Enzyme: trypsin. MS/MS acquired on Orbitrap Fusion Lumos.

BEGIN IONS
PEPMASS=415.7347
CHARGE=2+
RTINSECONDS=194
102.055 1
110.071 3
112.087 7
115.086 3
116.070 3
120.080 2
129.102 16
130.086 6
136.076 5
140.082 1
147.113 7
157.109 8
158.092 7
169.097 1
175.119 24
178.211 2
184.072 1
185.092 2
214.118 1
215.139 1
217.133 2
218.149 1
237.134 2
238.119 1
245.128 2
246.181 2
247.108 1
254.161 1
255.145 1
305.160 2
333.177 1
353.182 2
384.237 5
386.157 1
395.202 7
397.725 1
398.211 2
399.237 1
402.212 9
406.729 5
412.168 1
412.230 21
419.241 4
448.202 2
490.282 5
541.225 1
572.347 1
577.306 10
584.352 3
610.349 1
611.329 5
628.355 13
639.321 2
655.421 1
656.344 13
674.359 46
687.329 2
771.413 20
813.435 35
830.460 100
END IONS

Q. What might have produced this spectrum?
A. RPSAPFR (prob. 99%)

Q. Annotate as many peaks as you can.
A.
| m/z | ion |
|---|---|
| 112.087 | immonium R-NH3 |
| 120.080 | immonium F |
| 157.109 | y1-H2O |
| 158.092 | y1-NH3 |
| 175.119 | y1 |
| 237.134 | b2-NH3 |
| 254.161 | b2 |
| 255.145 | b5++ |
| 305.160 | y2-NH3 |
| 353.182 | int(PSAP) |
| 384.237 | a4 |
| 395.202 | b4-NH3 |
| 402.212 | y3-NH3 |
| 406.729 | precursor-H2O++ |
| 412.230 | b4 |
| 419.241 | y3 |
| 490.282 | y4 |
| 577.306 | y5 |
| 628.355 | a6 |
| 639.321 | b6-NH3 |
| 656.344 | b6 |
| 674.359 | y6 |
| 830.460 | precursor |

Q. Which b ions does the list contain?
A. b2, b4, b5 and b6.